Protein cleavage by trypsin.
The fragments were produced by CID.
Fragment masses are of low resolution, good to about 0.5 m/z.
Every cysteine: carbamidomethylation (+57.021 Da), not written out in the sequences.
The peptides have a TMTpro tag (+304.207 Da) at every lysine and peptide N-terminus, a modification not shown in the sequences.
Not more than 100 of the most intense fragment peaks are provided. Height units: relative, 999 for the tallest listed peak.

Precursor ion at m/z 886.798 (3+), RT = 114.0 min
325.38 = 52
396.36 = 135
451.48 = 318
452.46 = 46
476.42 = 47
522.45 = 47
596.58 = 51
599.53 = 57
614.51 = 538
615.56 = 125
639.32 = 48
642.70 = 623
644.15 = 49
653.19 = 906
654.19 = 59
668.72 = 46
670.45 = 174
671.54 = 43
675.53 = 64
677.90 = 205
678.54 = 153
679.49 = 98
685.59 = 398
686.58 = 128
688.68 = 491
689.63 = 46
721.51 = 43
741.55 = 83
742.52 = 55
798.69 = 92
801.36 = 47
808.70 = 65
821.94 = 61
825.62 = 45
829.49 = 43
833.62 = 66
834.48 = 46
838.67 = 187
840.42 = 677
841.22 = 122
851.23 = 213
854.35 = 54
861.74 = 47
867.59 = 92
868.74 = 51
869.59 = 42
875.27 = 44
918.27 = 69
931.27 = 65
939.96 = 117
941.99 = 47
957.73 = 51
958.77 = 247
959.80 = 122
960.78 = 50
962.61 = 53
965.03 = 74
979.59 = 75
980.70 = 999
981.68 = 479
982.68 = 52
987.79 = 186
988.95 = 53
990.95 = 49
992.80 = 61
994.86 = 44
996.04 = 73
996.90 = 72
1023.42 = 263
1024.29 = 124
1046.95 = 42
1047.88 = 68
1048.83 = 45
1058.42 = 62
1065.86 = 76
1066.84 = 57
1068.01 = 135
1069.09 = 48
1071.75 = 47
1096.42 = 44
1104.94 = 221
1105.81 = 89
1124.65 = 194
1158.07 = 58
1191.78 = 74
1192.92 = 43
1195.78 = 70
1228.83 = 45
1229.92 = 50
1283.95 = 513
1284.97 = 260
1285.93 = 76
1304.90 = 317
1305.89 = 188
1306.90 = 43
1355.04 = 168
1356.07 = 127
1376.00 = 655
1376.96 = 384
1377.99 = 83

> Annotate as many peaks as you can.
451.48,y1+ +K
614.51,y2+ +Y
685.59,y3+ +A
798.69,y4+ +I
958.77,y5+ +C
1071.75,y6+ +I
1283.95,y8+ +PD
642.70,y8++
1355.04,y9+ +A
677.90,y9++
840.42,y12++ +PNI
867.59,b5+
980.70,b6+ +I
1191.78,b8+ +PN
1304.90,b9+ +I
653.19,b9++
1376.00,b10+ +A
688.68,b10++
851.23,b13++ +PDI
931.27,b14++ +C
987.79,b15++ +I
1023.42,b16++ +A
1104.94,b17++ +Y
452.46,y1+ isotope
615.56,y2+ isotope
686.58,y3+ isotope
868.74,b5+ isotope
959.80,y5+ isotope
981.68,b6+ isotope
1192.92,b8+ isotope
1284.97,y8+ isotope
1305.89,b9+ isotope
1356.07,y9+ isotope
1376.96,b10+ isotope

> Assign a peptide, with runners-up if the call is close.
- SEEGCIPNIAPDICIAYK: 99%

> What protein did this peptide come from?
Origin recognition complex subunit 3 (ORC3, Q9UBD5), residues 617 to 634.